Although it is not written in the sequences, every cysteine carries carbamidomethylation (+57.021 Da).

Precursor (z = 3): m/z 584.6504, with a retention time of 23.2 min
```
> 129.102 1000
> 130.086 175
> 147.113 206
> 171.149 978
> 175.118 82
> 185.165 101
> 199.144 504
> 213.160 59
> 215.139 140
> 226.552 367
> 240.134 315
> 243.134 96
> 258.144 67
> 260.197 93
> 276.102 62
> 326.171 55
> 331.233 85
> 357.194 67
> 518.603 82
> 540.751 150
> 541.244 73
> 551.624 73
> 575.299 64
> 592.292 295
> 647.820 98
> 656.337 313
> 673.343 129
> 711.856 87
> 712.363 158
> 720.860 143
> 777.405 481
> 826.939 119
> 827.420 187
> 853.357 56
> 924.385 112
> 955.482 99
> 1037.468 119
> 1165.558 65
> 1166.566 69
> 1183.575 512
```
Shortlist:
* VVIEKPMKDHEDALK [99%]
Formula: C77H130N20O24S
Monoisotopic mass: 1750.9288 Da
Mass error: +0.4 ppm
Bonds covered: 11 of 14
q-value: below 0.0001
Organism: Fervidobacterium pennivorans
Explained peaks:
```
> 129.102 1000 "y1-18"
> 130.086 175 "y1-17"
> 147.113 206 "y1"
> 171.149 978 "a2"
> 175.118 82 "?"
> 185.165 101 "int(VI-28)"
> 199.144 504 "b2"
> 213.160 59 "int(VI)"
> 215.139 140 "int(IE-28)"
> 226.552 367 "?"
> 240.134 315 "int(EK-18)"
> 243.134 96 "int(IE)"
> 258.144 67 "int(EK)"
> 260.197 93 "y2"
> 276.102 62 "?"
> 326.171 55 "?"
> 331.233 85 "y3"
> 357.194 67 "int(KPM)"
> 518.603 82 "y13(3+)"
> 540.751 150 "?"
> 541.244 73 "?"
> 551.624 73 "y14(3+)"
> 575.299 64 "y5"
> 592.292 295 "y10(2+)"
> 647.820 98 "y11-17(2+)"
> 656.337 313 "y11(2+)"
> 673.343 129 "?"
> 711.856 87 "y12-18(2+)"
> 712.363 158 "y6"
> 720.860 143 "y12(2+)"
> 777.405 481 "y13(2+)"
> 826.939 119 "y14(2+)"
> 827.420 187 "?"
> 853.357 56 "?"
> 924.385 112 "?"
> 955.482 99 "y8"
> 1037.468 119 "?"
> 1165.558 65 "y10-18"
> 1166.566 69 "y10-18 13C"
> 1183.575 512 "y10"
```

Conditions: Sample from Fervidobacterium pennivorans DSM 9078. Digested with trypsin. Spectrometer: Orbitrap Exploris 480.